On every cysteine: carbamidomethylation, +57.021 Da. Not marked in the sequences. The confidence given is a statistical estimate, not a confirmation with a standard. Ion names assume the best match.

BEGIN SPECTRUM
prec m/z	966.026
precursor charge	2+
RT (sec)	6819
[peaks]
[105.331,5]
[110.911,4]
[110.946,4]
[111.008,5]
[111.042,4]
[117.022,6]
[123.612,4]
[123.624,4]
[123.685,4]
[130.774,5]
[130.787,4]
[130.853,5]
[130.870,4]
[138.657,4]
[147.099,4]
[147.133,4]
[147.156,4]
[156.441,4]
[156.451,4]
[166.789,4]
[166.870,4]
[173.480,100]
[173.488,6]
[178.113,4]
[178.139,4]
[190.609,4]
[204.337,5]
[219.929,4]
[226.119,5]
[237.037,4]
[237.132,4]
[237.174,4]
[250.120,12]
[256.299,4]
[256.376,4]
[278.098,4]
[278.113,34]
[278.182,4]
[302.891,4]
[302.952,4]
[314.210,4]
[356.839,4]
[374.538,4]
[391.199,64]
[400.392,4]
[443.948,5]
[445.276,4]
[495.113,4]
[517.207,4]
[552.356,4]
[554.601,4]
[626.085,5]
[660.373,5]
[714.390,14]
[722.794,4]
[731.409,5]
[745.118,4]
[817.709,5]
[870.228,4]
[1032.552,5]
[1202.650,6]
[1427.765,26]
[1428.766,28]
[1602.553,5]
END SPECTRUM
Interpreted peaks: 250.120 is a2; 278.113 is b2; 391.199 is b3; 445.276 is y4; 660.373 is y6; 714.390 is y14^2; 731.409 is y7; 1032.552 is y10; 1202.650 is y12; 1427.765 is y14; 1428.766 is y14 M+1
Possible sequences:
1) NYLLPQGLGMLASQANLK, probability 90%
Modifications: none
Elemental formula: C86H143N23O25S
Share of listed intensity explained: 39%
Bonds covered: 8 of 17
Measured neutral mass: 1930.037 Da

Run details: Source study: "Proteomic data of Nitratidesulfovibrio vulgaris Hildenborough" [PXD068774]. Source species: Nitratidesulfovibrio vulgaris str. Hildenborough. Recorded for this sample: strain: Hildenborough DSM 644; material: whole cell pellet; treatment: no sulfamethoxazole; dose: 0 µM; medium: hydrogen, acetate, sulfate; time: day 31, late stationary phase; extract: tryptic digest of crude extract. The proteins underwent trypsin digestion. Recorded with HCD fragmentation (instrument: Orbitrap Fusion).